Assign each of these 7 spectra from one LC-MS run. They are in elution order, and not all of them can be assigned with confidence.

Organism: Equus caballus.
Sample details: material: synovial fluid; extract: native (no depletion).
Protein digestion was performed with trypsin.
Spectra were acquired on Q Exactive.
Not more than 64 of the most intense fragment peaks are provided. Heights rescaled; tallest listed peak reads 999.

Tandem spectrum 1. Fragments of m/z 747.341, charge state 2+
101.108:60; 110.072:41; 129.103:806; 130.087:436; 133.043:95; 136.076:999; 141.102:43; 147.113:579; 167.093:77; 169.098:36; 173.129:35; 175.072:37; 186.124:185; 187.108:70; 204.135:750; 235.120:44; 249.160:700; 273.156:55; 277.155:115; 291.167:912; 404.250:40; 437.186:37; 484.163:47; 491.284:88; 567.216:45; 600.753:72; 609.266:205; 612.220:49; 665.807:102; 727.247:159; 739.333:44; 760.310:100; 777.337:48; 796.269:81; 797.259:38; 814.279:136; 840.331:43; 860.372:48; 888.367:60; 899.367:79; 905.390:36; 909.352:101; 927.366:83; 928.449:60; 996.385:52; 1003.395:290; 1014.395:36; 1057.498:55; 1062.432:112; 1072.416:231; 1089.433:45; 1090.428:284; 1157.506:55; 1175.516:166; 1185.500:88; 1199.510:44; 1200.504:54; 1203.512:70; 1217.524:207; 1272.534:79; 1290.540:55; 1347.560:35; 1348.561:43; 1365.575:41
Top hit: YIC(+57.02)EH(+57.02)QDSISGK
P(correct): 0.75
Fragment matches: 136.08 -> Imm-Y; 291.17 -> y3; 129.10 -> y1-H2O; 204.14 -> y2; 249.16 -> a2; 147.11 -> y1; 130.09 -> y1-NH3; 1003.40 -> b7; 1090.43 -> b8; 1072.42 -> b8-H2O; 1217.52 -> y10; 609.27 -> y10(2+); 186.12 -> y2-H2O; 1175.52 -> a9; 277.16 -> b2; 1062.43 -> a8; 665.81 -> y11(2+); 760.31 -> b5; 133.04 -> Imm-C(cam); 491.28 -> y5; 1185.50 -> b9-H2O; 1272.53 -> b10-H2O; 600.75 -> y10-NH3(2+); 1203.51 -> b9; 187.11 -> y2-NH3; 888.37 -> b6; 101.11 -> Imm-K; 928.45 -> y8; 273.16 -> y3-H2O; 1290.54 -> b10; 1057.50 -> y9; 1200.50 -> y10-NH3; 612.22 -> internal C(+57.02)EH(+57.02)Q; 860.37 -> a6; 484.16 -> internal C(+57.02)EH(+57.02); 567.22 -> internal EH(+57.02)QD; 1199.51 -> y10-H2O; 1348.56 -> b11 13C; 110.07 -> Imm-H; 404.25 -> y4; 437.19 -> b3; 1347.56 -> b11

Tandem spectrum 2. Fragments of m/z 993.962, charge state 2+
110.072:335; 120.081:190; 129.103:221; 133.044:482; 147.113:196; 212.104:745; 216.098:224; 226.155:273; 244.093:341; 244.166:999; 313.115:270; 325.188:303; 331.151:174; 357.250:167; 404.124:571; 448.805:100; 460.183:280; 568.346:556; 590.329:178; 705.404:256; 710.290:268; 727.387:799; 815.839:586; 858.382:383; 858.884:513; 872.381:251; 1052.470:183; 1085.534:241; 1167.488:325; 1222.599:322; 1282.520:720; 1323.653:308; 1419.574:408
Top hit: NEC(+57.02)FLTHKDDHPNLPK with a sodium ion in place of a proton (+21.982 Da); the site is not settled
P(correct): 0.90
Fragment matches: 244.17 -> y2; 212.10 -> internal PN; 1282.52 -> b10; 815.84 -> b13(2+); 404.12 -> b3; 568.35 -> y5; 133.04 -> Imm-C(cam); 1419.57 -> b11; 244.09 -> b2; 110.07 -> Imm-H; 1167.49 -> b9; 1222.60 -> y10; 1323.65 -> y11; 325.19 -> internal PNL; 226.16 -> y2-H2O; 710.29 -> b11(2+); 705.40 -> y6; 872.38 -> b14(2+); 1085.53 -> y9; 216.10 -> a2; 129.10 -> y1-H2O; 147.11 -> y1; 120.08 -> Imm-F; 357.25 -> y3

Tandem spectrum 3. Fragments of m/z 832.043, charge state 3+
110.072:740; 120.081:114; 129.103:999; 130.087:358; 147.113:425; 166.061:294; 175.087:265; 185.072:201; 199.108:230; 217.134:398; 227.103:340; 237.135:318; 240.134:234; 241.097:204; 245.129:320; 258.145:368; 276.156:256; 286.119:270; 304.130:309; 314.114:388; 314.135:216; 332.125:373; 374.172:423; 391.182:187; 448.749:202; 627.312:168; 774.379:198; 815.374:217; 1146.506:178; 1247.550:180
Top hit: W(+15.99)EKPFEPESTTEQDFHVDEK
P(correct): 0.35
Fragment matches: 129.10 -> y1-H2O; 110.07 -> Imm-H; 147.11 -> y1; 374.17 -> internal PFE; 217.13 -> internal PF-CO; 314.11 -> b2-H2O; 332.13 -> b2; 258.15 -> y2-H2O; 130.09 -> y1-NH3; 227.10 -> internal EP; 245.13 -> internal PF; 237.14 -> internal HV; 304.13 -> a2; 175.09 -> a1; 276.16 -> y2; 199.11 -> internal EP-CO; 815.37 -> b6-H2O; 314.14 -> internal PES; 774.38 -> y6; 391.18 -> y3; 1247.55 -> b10; 1146.51 -> b9; 627.31 -> y5; 120.08 -> Imm-F

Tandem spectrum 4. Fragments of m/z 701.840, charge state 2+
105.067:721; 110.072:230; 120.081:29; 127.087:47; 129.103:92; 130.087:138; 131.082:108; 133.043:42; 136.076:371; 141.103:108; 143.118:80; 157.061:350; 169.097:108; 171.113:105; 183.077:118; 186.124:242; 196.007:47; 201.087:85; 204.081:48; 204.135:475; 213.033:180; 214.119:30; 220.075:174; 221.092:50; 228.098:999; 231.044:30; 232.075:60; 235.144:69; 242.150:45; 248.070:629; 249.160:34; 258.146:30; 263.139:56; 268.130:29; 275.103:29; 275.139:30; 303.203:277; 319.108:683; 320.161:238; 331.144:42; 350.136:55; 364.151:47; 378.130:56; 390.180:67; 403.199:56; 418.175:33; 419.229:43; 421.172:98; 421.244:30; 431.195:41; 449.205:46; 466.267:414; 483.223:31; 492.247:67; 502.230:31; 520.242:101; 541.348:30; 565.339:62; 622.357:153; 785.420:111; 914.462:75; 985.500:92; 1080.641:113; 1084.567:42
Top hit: no reliable match

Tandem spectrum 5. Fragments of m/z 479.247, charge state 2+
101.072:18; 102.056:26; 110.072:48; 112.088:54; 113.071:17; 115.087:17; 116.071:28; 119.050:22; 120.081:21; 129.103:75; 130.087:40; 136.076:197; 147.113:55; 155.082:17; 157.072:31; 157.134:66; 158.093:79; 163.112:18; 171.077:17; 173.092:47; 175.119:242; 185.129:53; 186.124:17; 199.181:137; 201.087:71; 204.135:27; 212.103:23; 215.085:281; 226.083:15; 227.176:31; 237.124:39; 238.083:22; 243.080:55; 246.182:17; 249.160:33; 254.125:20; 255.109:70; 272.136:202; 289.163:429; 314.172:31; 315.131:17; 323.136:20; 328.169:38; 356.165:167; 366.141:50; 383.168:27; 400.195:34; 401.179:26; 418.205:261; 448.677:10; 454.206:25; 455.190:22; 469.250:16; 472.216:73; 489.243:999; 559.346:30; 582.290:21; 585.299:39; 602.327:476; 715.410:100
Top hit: C(+39.99)VLLAENR
P(correct): 0.75
Fragment matches: 489.24 -> y4; 602.33 -> y5; 289.16 -> y2; 215.09 -> a2; 418.21 -> y3; 175.12 -> y1; 272.14 -> y2-NH3; 356.17 -> b3; 199.18 -> internal LL-CO; 715.41 -> y6; 158.09 -> y1-NH3; 472.22 -> y4-NH3; 201.09 -> internal AE; 157.13 -> internal LA-CO; 243.08 -> b2; 112.09 -> Imm-R-NH3; 185.13 -> internal LA; 173.09 -> internal AE-CO; 585.30 -> y5-NH3; 328.17 -> a3; 400.20 -> y3-H2O; 227.18 -> internal LL; 314.17 -> internal LAE; 102.06 -> Imm-E; 401.18 -> y3-NH3; 315.13 -> internal AEN; 469.25 -> b4

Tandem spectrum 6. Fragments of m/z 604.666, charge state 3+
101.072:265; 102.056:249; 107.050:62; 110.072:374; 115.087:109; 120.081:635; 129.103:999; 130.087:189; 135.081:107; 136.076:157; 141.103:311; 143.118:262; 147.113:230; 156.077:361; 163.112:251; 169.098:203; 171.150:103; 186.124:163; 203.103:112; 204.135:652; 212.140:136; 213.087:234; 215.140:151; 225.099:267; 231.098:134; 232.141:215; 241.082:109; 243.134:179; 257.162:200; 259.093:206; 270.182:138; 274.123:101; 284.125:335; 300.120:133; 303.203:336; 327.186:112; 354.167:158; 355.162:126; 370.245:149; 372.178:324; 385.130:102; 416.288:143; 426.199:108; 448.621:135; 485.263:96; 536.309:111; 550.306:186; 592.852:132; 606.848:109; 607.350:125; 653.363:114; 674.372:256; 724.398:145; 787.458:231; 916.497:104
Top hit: (+57.02)-AKLPDAAATELEELVGK
P(correct): 0.65
Other contenders: AK(+57.02)LPDAAATELEELVGK (0.05)
Too few site-determining ions to place the modification firmly.
Fragment matches for the leading candidate: 129.10 -> y1-H2O; 204.14 -> y2; 303.20 -> y3; 284.13 -> internal PDA; 372.18 -> internal ELE; 101.07 -> a1; 674.37 -> y6; 102.06 -> Imm-E; 787.46 -> y7; 147.11 -> y1; 257.16 -> b2; 130.09 -> y1-NH3; 186.12 -> y2-H2O; 354.17 -> internal ELE-H2O; 370.25 -> b3; 724.40 -> b7; 416.29 -> y4; 270.18 -> internal LVG; 355.16 -> internal PDAA; 653.36 -> b6; 327.19 -> b6(2+); 426.20 -> internal PDAAA; 916.50 -> y8; 485.26 -> internal LEEL

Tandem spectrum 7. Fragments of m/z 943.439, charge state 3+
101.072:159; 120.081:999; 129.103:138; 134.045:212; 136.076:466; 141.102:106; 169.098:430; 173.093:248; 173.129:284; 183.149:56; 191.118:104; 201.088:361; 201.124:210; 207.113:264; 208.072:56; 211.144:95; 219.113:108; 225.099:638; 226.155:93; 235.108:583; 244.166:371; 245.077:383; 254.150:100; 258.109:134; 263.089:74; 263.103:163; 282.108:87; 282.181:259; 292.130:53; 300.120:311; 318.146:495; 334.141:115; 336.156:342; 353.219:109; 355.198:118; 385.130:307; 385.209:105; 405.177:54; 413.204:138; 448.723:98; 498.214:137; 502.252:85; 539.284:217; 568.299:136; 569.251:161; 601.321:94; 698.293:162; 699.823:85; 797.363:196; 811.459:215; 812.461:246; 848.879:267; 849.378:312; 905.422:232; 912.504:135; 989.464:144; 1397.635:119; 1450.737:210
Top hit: SHC(+57.02)IAEVKEDDLPSDLPALAADFAED
P(correct): 0.90
Elemental formula: C121H186N30O46S | Bond coverage: 12 of 25 | Protein: Albumin (ALB, P35747) | Location: 310-335 | Species: Equus caballus
Fragment matches: 120.08 -> Imm-F; 225.10 -> b2; 245.08 -> y2-H2O; 849.38 -> b15(2+) 13C; 300.12 -> internal PSD; 385.13 -> b3; 848.88 -> b15(2+); 282.18 -> internal LPA; 905.42 -> b16(2+); 539.28 -> internal PALAAD; 134.05 -> y1; 797.36 -> b7; 698.29 -> b6; 569.25 -> b5; 989.46 -> b18(2+); 413.20 -> internal DLPS; 498.21 -> b4; 258.11 -> internal AAD; 1397.64 -> b12; 334.14 -> internal ADF; 353.22 -> internal PALA; 282.11 -> internal PSD-H2O; 263.09 -> y2; 405.18 -> internal AADF